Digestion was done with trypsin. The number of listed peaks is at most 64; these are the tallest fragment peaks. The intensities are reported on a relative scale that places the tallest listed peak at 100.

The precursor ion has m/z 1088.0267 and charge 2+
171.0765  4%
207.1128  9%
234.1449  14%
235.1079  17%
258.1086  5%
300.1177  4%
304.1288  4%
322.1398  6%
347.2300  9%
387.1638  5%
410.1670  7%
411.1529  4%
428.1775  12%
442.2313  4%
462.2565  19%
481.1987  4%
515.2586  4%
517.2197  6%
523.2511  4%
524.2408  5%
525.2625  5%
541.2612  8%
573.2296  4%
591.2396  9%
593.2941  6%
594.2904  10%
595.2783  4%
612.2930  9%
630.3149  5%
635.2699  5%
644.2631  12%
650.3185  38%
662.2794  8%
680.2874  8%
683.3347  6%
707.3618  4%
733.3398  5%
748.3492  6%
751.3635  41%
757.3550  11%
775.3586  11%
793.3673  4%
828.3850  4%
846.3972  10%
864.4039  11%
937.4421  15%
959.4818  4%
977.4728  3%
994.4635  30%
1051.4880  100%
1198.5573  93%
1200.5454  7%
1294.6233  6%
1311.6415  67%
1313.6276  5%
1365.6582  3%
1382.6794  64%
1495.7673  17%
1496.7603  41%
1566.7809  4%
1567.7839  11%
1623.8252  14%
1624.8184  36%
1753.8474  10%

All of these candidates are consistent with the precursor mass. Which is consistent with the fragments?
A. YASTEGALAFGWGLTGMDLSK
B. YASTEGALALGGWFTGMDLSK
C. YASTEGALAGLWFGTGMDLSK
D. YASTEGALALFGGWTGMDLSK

YASTEGALALFGGWTGMDLSK, labeled D.

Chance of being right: 99%
Peak annotations:
234.1449	y2
347.2300	y3
462.2565	y4
593.2941	y5
650.3185	y6
751.3635	y7
937.4421	y8
994.4635	y9
1051.4880	y10
1198.5573	y11
1311.6415	y12
1382.6794	y13
1495.7673	y14
1566.7809	y15
1623.8252	y16
235.1079	b2
322.1398	b3
680.2874	b7
793.3673	b8
864.4039	b9
1294.6233	y12-NH3
1365.6582	y13-NH3
683.3347	y13-NH3++
304.1288	b3-H2O
591.2396	b6-H2O
662.2794	b7-H2O
775.3586	b8-H2O
846.3972	b9-H2O
959.4818	b10-H2O
207.1128	a2
258.1086	internal-EGA